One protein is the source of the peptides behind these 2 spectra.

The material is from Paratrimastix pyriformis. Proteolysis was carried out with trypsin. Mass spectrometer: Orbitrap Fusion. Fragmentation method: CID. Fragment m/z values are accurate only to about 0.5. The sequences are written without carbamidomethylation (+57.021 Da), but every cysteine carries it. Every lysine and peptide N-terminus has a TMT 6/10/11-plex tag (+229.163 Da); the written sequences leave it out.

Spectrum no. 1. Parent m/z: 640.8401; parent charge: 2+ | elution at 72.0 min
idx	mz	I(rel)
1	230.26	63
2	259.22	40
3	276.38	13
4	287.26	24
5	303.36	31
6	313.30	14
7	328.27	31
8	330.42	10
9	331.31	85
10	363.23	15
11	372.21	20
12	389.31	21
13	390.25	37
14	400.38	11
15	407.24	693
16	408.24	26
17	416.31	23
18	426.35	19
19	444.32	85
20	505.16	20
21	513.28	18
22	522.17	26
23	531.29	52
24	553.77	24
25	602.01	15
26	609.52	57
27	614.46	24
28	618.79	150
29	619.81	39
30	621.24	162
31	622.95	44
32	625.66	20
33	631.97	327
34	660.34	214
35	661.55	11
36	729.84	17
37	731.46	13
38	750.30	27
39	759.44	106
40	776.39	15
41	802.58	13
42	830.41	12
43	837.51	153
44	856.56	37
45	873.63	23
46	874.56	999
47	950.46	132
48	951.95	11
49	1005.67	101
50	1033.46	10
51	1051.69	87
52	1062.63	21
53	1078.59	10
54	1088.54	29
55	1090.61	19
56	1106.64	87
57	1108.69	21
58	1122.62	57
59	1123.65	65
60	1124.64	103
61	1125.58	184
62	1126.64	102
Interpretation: TISEVDMTR
Estimated confidence: 99%
Assignments: {"y3": 407.24, "y4": 522.17, "y5": 621.24, "y6": 750.30, "y7": 837.51, "y8": 950.46, "b1": 331.31, "b2": 444.32, "b3": 531.29, "b4": 660.34, "b5": 759.44, "b6": 874.56, "b7": 1005.67, "b8": 1106.64, "y2-NH3": 259.22, "y3-H2O": 389.31, "y3-NH3": 390.25, "b6-H2O": 856.56, "b8-H2O": 1088.54, "a1": 303.36, "a2": 416.31, "p-H2O²⁺": 631.97, "y3 M+1": 408.24}

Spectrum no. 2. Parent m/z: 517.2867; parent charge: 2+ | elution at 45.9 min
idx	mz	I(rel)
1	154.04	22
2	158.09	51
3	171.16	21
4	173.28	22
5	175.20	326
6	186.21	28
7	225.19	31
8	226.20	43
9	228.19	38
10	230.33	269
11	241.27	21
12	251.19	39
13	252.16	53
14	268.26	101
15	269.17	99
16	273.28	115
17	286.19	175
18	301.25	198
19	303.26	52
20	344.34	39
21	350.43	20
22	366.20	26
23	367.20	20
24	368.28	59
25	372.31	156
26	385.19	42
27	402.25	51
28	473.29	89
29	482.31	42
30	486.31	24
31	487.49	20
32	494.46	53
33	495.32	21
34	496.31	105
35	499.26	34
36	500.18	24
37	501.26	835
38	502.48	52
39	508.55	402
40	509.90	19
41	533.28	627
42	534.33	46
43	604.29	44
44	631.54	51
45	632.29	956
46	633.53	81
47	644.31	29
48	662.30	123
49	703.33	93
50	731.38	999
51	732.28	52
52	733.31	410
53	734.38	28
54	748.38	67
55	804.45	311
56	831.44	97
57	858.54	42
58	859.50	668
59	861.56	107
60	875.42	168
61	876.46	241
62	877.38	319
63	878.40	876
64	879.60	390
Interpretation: AAEMVQR
Estimated confidence: 99%
Assignments: {"y1": 175.20, "y2": 303.26, "y3": 402.25, "y4": 533.28, "y5": 662.30, "y6": 733.31, "b1": 301.25, "b2": 372.31, "b3": 501.26, "b4": 632.29, "b5": 731.38, "b6": 859.50, "y1-NH3": 158.09, "y2-NH3": 286.19, "y3-NH3": 385.19, "y5-H2O": 644.31, "a1": 273.28, "a2": 344.34, "a3": 473.29, "a4": 604.29, "a6": 831.44, "p-H2O²⁺": 508.55, "y4 M+1": 534.33, "b5 M+1": 732.28, "y6 M+1": 734.38}

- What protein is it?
  dihydropyrimidine dehydrogenase (NADP(+)) (PAPYR_2780, A0ABQ8UP25).

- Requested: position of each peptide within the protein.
  AAEMVQR (941-947), TISEVDMTR (984-992).

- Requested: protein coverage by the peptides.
  16 of 1051 amino acid residues (2%).